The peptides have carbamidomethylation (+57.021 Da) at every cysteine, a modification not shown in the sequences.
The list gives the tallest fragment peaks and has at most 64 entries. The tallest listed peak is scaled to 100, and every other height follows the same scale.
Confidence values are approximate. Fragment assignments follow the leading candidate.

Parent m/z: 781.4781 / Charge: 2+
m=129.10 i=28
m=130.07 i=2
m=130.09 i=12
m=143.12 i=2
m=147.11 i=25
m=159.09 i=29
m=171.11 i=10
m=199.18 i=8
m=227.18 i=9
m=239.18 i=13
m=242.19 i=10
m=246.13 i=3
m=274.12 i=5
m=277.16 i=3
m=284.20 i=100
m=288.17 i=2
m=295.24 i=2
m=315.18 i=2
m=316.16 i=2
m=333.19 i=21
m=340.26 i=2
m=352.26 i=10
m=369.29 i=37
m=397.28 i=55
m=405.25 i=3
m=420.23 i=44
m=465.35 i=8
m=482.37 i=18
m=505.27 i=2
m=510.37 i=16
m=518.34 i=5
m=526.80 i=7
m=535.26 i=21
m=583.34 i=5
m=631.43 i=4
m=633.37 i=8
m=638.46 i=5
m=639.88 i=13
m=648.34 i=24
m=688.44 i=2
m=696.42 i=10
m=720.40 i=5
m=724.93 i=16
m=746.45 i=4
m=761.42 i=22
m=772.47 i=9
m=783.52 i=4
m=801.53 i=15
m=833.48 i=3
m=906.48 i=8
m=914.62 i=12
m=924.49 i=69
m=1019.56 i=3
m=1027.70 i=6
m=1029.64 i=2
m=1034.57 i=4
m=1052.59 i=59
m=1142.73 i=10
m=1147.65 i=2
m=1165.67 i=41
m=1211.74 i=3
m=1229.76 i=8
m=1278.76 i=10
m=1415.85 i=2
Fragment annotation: 147.11 y1 +K, 333.19 y2 +W, 420.23 y3 +S, 535.26 y4 +D, 648.34 y5 +L, 761.42 y6 +I, 924.49 y7 +Y, 1052.59 y8 +K, 526.80 y8 2+, 1165.67 y9 +L, 583.34 y9 2+, 1278.76 y10 +L, 639.88 y10 2+, 696.42 y11 2+ +L, 724.93 y12 2+ +G, 171.11 b2 +LG, 284.20 b3 +L, 397.28 b4 +L, 510.37 b5 +L, 638.46 b6 +K, 801.53 b7 +Y, 914.62 b8 +I, 1027.70 b9 +L, 1142.73 b10 +D, 1229.76 b11 +S, 1415.85 b12 +W, 129.10 y1-H2O, 130.09 y1-NH3, 315.18 y2-H2O, 316.16 y2-NH3, 906.48 y7-H2O, 1034.57 y8-H2O, 1147.65 y9-H2O, 783.52 b7-H2O, 1211.74 b11-H2O, 143.12 a2, 369.29 a4, 482.37 a5, 772.47 precursor-H2O 2+, 199.18 internal LL-CO, 227.18 internal LL, 242.19 internal LK, 246.13 internal SW-CO, 274.12 internal SW, 277.16 internal YI, 340.26 internal LLL, 405.25 internal LKY, 505.27 internal YILD, 518.34 internal LLKY, 159.09 imm W
Proposed peptide: LGLLLKYILDSWK
Reliability: 0.99
Modified residues: none
Monoisotopic mass: 1560.9280 Da
Intensity explained: 92%
Stretches of unproven order: none

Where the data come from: Species: Homo sapiens. Digested with trypsin. Peptide fragmentation: HCD.